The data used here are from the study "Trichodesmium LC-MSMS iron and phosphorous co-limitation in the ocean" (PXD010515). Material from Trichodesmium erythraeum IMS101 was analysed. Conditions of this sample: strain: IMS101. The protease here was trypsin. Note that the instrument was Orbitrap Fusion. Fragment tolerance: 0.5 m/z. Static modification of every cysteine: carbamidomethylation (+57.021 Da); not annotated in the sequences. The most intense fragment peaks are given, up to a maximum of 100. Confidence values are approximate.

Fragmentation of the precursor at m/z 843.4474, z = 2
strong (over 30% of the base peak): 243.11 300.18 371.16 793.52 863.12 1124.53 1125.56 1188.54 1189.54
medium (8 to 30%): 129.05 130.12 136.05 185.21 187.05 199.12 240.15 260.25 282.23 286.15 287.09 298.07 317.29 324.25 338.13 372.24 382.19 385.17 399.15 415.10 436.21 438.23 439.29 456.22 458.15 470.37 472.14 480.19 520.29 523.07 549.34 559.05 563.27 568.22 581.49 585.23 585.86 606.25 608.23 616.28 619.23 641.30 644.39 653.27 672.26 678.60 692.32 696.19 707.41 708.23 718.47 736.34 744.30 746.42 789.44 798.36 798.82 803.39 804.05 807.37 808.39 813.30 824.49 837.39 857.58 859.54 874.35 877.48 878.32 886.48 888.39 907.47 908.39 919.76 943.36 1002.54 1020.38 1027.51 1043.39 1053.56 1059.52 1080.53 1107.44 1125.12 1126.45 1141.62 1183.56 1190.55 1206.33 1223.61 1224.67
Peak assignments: 243.11 b2, 282.23 b3-H2O, 300.18 b3, 371.16 a4, 399.15 b4, 436.21 y3, 480.19 b5-H2O, 608.23 y5, 644.39 y12²⁺, 707.41 y6, 708.23 y6 13C, 808.39 y7, 907.47 y8, 1188.54 y11, 1189.54 y11 13C
Proposed sequence: LEGVVPALVTVGDM[+15.9949]NR
Confidence: 90%
Chemical formula: C72H124N20O24S; Theoretical neutral mass: 1684.8818 Da; Precursor mass error: -0.9 ppm; Explained intensity: 22%; Bonds covered: 9 of 15; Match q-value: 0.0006; Precursor neutral mass: 1684.880 Da